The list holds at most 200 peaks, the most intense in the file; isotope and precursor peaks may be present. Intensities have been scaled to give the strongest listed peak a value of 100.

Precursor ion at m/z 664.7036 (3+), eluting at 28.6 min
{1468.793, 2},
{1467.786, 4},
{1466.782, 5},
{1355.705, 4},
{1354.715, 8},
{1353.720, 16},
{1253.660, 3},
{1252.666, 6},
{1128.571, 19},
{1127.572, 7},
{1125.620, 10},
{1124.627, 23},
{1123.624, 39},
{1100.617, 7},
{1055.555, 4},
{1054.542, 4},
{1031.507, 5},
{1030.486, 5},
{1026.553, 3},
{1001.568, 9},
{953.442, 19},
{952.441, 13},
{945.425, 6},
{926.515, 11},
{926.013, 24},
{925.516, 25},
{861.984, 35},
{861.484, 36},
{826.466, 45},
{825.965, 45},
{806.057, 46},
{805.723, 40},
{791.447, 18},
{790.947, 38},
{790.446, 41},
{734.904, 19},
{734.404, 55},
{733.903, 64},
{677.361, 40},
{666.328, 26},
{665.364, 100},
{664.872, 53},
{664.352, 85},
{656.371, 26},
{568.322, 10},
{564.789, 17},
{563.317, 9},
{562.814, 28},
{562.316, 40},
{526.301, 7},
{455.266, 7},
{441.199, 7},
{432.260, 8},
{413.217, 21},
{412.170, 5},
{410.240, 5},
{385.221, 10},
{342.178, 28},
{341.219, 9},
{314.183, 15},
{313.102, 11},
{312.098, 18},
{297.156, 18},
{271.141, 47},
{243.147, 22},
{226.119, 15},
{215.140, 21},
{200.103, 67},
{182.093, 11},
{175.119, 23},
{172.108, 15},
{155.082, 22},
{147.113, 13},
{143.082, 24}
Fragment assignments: {"143.082": "b2", "147.113": "y1", "172.108": "a3", "182.093": "b3-18", "200.103": "b3", "215.140": "int. IT", "243.147": "a4", "271.141": "b4", "314.183": "a5", "342.178": "b5", "385.221": "a6", "413.217": "b6", "526.301": "b7", "562.316": "y9^2", "562.814": "y9^2 isotope", "563.317": "y9^2 2nd isotope", "677.361": "y11^2", "733.903": "y12^2", "734.404": "y12^2 isotope", "734.904": "y12^2 2nd isotope", "790.446": "y13^2", "790.947": "y13^2 isotope", "791.447": "y13^2 2nd isotope", "825.965": "y14^2", "826.466": "y14^2 isotope", "861.484": "y15^2", "861.984": "y15^2 isotope", "925.516": "y17^2", "926.013": "y17^2 isotope", "926.515": "y17^2 2nd isotope", "1123.624": "y9", "1124.627": "y9 isotope", "1252.666": "y10", "1253.660": "y10 isotope", "1353.720": "y11", "1354.715": "y11 isotope"}
Best match: AAGAAAIITEPEHTKERVK
Conf.: secure
Could also be: none
Mods: none
Calculated monoisotopic mass: 1991.0800 Da
Bond coverage: 10 of 18
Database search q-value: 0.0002
Protein: Protein RCC2 (Rcc2, Q8BK67)
Organism: Mus musculus
Measured neutral mass: 1991.089 Da
Order not shown by the fragments: P11-V18

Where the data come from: Organism of origin: Mus musculus. Recorded for this sample: material: nuclear extract; extract: GFP-trap immunoprecipitate. The digestion used trypsin. MS instrument: Q Exactive HF-X | fragmentation: HCD.